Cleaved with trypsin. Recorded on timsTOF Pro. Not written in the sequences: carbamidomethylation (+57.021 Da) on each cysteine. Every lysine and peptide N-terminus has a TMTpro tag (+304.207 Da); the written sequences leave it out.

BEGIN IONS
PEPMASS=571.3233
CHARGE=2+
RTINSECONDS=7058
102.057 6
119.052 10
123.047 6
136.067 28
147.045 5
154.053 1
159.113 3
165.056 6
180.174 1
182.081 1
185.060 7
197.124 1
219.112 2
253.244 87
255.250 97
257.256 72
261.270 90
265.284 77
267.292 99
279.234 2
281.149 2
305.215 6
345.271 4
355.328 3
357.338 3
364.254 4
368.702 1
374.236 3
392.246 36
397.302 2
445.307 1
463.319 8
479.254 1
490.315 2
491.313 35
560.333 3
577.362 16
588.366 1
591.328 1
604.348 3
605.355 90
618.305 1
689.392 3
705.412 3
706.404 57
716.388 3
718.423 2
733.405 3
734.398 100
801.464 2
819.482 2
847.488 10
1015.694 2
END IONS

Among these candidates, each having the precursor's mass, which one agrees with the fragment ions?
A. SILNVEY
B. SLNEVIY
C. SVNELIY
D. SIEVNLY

C, that is, SVNELIY.

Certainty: 95%
Annotation:
m/z 182.08: y1 +Y
m/z 392.25: b1 +S
m/z 491.31: b2 +V
m/z 605.36: b3 +N
m/z 734.40: b4 +E
m/z 847.49: b5 +L
m/z 716.39: b4-H2O
m/z 364.25: a1
m/z 463.32: a2
m/z 577.36: a3
m/z 706.40: a4
m/z 819.48: a5
m/z 305.22: intact tag